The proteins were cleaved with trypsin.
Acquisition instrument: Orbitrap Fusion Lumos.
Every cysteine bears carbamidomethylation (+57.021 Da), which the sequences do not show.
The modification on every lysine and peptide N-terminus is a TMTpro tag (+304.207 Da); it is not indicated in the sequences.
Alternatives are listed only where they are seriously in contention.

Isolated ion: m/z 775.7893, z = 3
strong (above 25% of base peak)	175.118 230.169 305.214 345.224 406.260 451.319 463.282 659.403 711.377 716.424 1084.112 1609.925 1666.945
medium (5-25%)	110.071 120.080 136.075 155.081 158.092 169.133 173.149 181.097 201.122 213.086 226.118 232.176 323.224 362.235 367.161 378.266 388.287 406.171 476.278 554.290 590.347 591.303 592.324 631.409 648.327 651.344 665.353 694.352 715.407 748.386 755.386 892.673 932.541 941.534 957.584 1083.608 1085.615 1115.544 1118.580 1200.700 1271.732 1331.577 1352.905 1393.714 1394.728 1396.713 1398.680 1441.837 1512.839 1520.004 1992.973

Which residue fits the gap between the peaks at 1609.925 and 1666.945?
Subtraction gives 57.020, which matches the residue mass of glycine (G) (57.021).

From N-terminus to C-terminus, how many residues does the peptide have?
Length: 19 residues.

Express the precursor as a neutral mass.
Multiplying (m/z − 1.00728) by 3 gives a neutral mass of 2324.346 Da.

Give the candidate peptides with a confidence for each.
TGPVGPAGLAGKPGPDGLR (0.99)

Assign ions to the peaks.
155.081 (GP internal); 158.092 (y1-NH3); 175.118 (y1); 213.086 (PD internal); 226.118 (GPA internal); 305.214 (tag ion); 345.224 (y3); 367.161 (PGPD internal); 378.266 (a1); 406.260 (b1); 463.282 (b2); 631.409 (a4); 659.403 (b4); 694.352 (y7-NH3); 711.377 (y7); 716.424 (b5); 941.534 (b8); 1200.700 (y9); 1271.732 (y10); 1441.837 (y12); 1609.925 (y14); 1666.945 (y15)